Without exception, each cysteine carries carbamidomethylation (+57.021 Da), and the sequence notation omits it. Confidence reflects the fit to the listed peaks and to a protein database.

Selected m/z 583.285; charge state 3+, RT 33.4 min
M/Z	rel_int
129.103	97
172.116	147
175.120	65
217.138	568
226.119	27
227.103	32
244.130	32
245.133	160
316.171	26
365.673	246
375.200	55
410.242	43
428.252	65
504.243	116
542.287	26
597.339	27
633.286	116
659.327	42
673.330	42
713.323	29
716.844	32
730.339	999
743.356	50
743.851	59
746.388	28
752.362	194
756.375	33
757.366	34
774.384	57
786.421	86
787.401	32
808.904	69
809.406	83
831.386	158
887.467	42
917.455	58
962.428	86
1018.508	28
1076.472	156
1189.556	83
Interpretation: MLADKLNMTPEEAER 99%
Mods: none
Chemical formula: C72H122N20O26S2
Calculated mass: 1746.8281 Da
Bonds covered: 13 of 14
From protein: Eukaryotic translation initiation factor 3 subunit E (EIF3E, P60228)
Location: 355-369
Organism: Homo sapiens
Peak labels: 175.120 y1 | 375.200 y3 | 504.243 y4 | 633.286 y5 | 730.339 y6 | 365.673 y6²⁺ | 831.386 y7 | 962.428 y8 | 1076.472 y9 | 1189.556 y10 | 659.327 y11²⁺ | 716.844 y12²⁺ | 752.362 y13²⁺ | 808.904 y14²⁺ | 245.133 b2 | 316.171 b3 | 786.421 b7 | 917.455 b8 | 1018.508 b9 | 743.356 y13-H2O²⁺ | 743.851 y13-NH3²⁺ | 217.138 a2 | 227.103 internal PE | 244.130 internal DK | 428.252 internal LADK | 809.406 y14²⁺ 13C

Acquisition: The material is from Homo sapiens. Acquired with HCD fragmentation.